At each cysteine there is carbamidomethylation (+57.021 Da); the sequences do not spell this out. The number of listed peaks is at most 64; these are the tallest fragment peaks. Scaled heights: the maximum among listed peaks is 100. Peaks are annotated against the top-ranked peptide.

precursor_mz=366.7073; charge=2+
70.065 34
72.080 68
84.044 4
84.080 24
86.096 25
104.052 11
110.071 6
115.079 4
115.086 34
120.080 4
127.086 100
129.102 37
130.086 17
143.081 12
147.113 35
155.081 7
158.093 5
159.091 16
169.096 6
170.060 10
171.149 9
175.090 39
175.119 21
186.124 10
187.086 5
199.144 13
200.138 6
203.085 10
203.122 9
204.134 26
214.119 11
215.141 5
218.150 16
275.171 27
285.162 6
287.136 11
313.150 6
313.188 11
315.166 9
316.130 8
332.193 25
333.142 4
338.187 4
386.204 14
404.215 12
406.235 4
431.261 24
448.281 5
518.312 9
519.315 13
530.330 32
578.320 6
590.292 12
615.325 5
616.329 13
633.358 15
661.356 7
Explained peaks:
147.11  y1
218.15  y2
332.19  y3
431.26  y4
530.33  y5
203.09  b2
129.10  y1-H2O
130.09  y1-NH3
200.14  y2-H2O
315.17  y3-NH3
175.09  a2
313.19  int. VVN
72.08  imm(V)
84.08  imm(K-NH3)
104.05  imm(M)
Best hit: AMVVNAK
Match confidence: confident
Other candidates: none
Modifications: none
Error: +0.1 ppm
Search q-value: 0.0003
Organism: Toxoplasma gondii

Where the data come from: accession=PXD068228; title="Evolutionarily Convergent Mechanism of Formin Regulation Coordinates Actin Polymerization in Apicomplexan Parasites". Sample source (organism): Toxoplasma gondii ME49. Sample details: strain: ME49; extract: in-gel tryptic digest. Protein cleavage by trypsin. The mass spectrometer was Orbitrap Eclipse.